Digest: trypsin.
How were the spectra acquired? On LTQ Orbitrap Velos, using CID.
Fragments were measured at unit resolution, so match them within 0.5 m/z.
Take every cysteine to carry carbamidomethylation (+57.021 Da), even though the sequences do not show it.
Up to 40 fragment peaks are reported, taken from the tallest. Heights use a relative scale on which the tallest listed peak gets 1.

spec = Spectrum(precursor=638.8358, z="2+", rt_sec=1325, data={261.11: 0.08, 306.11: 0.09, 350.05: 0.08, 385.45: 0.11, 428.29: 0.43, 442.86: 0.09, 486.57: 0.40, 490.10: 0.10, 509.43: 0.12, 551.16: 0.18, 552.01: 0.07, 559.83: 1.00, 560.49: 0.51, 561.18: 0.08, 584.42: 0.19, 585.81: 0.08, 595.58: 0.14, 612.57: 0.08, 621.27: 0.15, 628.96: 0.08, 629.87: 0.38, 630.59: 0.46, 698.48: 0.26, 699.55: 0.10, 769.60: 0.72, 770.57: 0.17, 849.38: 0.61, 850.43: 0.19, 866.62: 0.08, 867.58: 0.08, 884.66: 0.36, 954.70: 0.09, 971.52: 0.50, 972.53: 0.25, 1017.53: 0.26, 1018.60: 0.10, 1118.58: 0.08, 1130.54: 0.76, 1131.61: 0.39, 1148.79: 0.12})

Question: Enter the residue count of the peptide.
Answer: It contains 12 residues.

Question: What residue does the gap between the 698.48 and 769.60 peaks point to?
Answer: The two peaks differ by 71.12; this matches alanine (A), residue mass 71.04.

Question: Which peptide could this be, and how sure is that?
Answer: SAFSDANRPALK
Confidence in the match: secure, 99%
Runners-up: none in contention

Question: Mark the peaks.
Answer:
559.83: y10++
1130.54: b11+
769.60: y7+
849.38: b8+
971.52: y9+
428.29: y4+
486.57: y9++
1131.61: b11+ iso1
629.87: parent-H2O++
884.66: y8+
698.48: y6+
1017.53: b10+
972.53: y9+ iso1
584.42: y5+
850.43: b8+ iso1
770.57: y7+ iso1
595.58: y11++
509.43: b10++
385.45: y7++
1018.60: b10+ iso1
699.55: y6+ iso1
490.10: b5-H2O+
442.86: y8++
306.11: b3+
350.05: y6++
561.18: b6-H2O+
1118.58: y10+
866.62: y8-H2O+

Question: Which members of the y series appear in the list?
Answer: y4, y5, y6, y7, y8, y9, y10 and y11.